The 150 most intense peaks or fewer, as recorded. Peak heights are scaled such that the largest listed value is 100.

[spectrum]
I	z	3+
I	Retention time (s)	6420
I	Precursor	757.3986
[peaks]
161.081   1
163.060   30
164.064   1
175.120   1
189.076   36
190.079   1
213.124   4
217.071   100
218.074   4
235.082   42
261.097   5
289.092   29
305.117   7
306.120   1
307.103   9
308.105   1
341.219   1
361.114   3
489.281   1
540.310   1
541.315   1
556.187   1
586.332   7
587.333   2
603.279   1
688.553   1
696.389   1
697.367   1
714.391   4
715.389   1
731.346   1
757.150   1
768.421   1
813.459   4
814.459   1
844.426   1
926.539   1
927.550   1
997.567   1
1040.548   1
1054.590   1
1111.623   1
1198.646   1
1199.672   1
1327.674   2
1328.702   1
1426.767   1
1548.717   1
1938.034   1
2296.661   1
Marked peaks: y1 (175.120), y5 (586.332), y7 (813.459), y8 (926.539), y9 (997.567), y13(2+) (714.391), y5 iso1 (587.333), y7 iso1 (814.459), y8 iso1 (927.550)
Rank 1: SPWIETEIGYPAIINKEGPR (confidence 60%)
Measured neutral mass: 2269.174 Da

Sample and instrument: Organism(s): Mus musculus. Sample details: material: nuclear extract; extract: GFP-trap immunoprecipitate. The proteins were cleaved with trypsin. Instrument used: Q Exactive HF-X. Fragmentation used: HCD.